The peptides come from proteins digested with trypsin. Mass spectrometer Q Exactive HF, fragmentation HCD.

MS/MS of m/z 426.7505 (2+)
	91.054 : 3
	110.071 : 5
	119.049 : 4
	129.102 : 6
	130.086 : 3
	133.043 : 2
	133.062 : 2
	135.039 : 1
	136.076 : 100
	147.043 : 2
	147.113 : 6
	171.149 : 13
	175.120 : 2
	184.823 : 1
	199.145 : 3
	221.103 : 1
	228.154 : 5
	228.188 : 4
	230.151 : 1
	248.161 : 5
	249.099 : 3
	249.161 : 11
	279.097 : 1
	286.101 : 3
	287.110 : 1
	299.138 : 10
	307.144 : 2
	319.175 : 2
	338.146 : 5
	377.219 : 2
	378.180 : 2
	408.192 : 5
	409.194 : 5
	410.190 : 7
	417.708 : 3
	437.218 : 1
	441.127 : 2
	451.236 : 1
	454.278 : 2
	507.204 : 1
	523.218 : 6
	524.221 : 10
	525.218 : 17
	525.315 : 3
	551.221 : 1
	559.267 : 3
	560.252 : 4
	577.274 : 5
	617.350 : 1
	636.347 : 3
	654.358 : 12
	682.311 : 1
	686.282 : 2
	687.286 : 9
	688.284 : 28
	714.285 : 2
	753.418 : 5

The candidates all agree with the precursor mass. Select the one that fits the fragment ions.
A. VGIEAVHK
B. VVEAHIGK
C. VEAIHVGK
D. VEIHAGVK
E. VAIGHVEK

VVEAHIGK (B). Matched b and y ions per candidate: 4 for A, 6 for B, 3 for C, 3 for D and 3 for E.

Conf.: firm, 99%
Annotated peaks: 171.149 = a2 | 654.358 = y6 | 147.113 = y1 | 129.102 = y1-H2O | 110.071 = imm. H | 525.315 = y5 | 199.145 = b2 | 636.347 = y6-H2O | 130.086 = y1-NH3 | 377.219 = y7++ | 454.278 = y4